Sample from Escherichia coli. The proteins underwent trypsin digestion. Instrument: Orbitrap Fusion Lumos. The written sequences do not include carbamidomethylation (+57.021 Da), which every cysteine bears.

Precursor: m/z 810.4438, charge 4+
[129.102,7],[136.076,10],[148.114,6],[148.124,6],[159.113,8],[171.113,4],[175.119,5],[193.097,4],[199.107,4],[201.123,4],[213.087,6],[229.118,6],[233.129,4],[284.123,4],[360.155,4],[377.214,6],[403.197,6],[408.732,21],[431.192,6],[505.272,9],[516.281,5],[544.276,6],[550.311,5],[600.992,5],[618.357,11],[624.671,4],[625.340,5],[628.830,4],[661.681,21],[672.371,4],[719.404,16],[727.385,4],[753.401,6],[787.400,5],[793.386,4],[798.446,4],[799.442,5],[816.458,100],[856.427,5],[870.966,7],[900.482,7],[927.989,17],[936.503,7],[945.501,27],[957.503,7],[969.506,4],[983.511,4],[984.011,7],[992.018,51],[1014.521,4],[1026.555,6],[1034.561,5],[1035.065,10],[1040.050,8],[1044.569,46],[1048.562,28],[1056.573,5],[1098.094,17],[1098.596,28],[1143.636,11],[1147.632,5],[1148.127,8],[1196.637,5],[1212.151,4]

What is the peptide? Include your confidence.
APDFLKDIGGLETNRINQLVVEPTLQTTR [0.99]

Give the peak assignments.
internal-IG (171.113) | y1 (175.119) | internal-PT (199.107) | internal-DI-CO (201.123) | internal-PD (213.087) | internal-DI (229.118) | b3 (284.123) | internal-PDF (360.155) | y3 (377.214) | a4 (403.197) | y7++ (408.732) | b4 (431.192) | y4 (505.272) | a5 (516.281) | b5 (544.276) | y5 (618.357) | b12++ (628.830) | b18+++ (661.681) | b6 (672.371) | y6 (719.404) | b7 (787.400) | y7-H2O (798.446) | y7 (816.458) | b16++ (870.966) | b8 (900.482) | b17++ (927.989) | y8 (945.501) | b9 (957.503) | b18-NH3++ (983.511) | b18-NH3++ isotope (984.011) | b18++ (992.018) | b10 (1014.521) | y9-H2O (1026.555) | b19-NH3++ (1040.050) | y9 (1044.569) | b19++ (1048.562) | y18++ (1056.573) | b20++ (1098.094) | b20++ isotope (1098.596) | y10 (1143.636) | b21++ (1147.632) | b21++ isotope (1148.127) | b22++ (1212.151)

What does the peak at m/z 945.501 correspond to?
It is y8 at m/z 945.501: the last 8 residues (EPTLQTTR), charge 1+.